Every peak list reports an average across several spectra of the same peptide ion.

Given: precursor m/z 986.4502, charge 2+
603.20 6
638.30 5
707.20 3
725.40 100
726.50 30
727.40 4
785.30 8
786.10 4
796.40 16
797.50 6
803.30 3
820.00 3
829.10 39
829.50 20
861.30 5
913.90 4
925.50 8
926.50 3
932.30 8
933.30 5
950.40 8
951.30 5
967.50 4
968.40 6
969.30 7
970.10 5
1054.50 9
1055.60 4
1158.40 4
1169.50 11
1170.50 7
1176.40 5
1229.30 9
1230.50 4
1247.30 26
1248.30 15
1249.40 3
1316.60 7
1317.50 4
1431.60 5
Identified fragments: 725.40: y7, 796.40: y8, 925.50: y9, 1054.50: y10, 1169.50: y11, 1316.60: y12, 1431.60: y13, 829.10: y15^2+, 803.30: b7, 1176.40: b10, 1247.30: b11, 638.30: b6-H2O, 785.30: b7-H2O, 1158.40: b10-H2O, 1229.30: b11-H2O, 726.50: y7 13C, 797.50: y8 13C, 926.50: y9 13C, 1055.60: y10 13C, 1170.50: y11 13C, 1248.30: b11 13C, 1317.50: y12 13C
Matches:
#1 EGEPQDFDEEAPPTALAR, strong
Formula: C84H126N22O33
Matched intensity: 76%
Bond coverage: 8 of 17
Order not fixed by the main ion series: E1-E3, P4-Q5, P12-R18

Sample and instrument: The sample is from Rattus norvegicus. Fragmentation | CID. The fragment scans are low resolution (about ±0.5 m/z).